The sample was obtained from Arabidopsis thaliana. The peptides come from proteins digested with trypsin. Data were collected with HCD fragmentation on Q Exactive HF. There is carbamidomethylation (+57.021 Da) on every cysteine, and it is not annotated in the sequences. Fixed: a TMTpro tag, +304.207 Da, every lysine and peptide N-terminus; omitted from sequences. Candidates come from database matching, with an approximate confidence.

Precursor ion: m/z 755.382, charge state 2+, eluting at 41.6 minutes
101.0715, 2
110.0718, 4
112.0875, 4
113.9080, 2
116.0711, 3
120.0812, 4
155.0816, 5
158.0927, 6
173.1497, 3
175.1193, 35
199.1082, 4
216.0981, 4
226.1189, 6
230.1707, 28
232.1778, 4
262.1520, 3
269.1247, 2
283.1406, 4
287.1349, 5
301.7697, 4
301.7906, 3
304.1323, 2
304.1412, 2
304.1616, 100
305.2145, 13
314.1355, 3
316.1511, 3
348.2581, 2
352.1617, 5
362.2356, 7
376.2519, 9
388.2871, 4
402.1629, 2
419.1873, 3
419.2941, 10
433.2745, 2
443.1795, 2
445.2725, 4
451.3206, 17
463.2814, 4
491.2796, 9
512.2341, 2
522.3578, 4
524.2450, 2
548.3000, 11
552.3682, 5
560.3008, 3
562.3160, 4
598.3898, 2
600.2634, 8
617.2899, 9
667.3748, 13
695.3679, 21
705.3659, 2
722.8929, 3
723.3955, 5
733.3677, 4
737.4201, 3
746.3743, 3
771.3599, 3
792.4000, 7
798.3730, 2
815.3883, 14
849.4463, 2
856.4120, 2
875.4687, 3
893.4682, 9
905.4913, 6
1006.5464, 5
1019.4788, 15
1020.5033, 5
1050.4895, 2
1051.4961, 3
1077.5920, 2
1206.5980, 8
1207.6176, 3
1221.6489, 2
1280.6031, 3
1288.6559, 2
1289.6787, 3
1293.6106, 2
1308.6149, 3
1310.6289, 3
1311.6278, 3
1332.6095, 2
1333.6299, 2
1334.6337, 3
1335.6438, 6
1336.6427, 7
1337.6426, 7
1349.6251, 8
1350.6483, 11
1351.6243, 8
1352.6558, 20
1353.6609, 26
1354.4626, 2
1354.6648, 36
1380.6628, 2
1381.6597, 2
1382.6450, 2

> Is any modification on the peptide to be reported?
Negative.

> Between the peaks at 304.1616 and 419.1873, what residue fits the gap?
For a gap of 115.0257, the match is aspartate (D), with residue mass 115.0269.

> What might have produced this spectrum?
GEGFPTPTDER
Confidence: 0.99

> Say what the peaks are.
175.1193 -> y1, 304.1616 -> y2, 419.1873 -> y3, 617.2899 -> y5, 815.3883 -> y7, 1019.4788 -> y9, 362.2356 -> b1, 491.2796 -> b2, 548.3000 -> b3, 695.3679 -> b4, 893.4682 -> b6, 1206.5980 -> b9, 1335.6438 -> b10, 158.0927 -> y1-17, 287.1349 -> y2-17, 402.1629 -> y3-17, 600.2634 -> y5-17, 463.2814 -> a2, 667.3748 -> a4, 746.3743 -> precursor-18^2+, 199.1082 -> int. PT, 314.1355 -> int. PTD, 443.1795 -> int. PTDE, 512.2341 -> int. PTPTD, 112.0875 -> Imm-R-17, 120.0812 -> Imm-F, 305.2145 -> intact tag, 1336.6427 -> b10 isotope, 1337.6426 -> b10 2nd isotope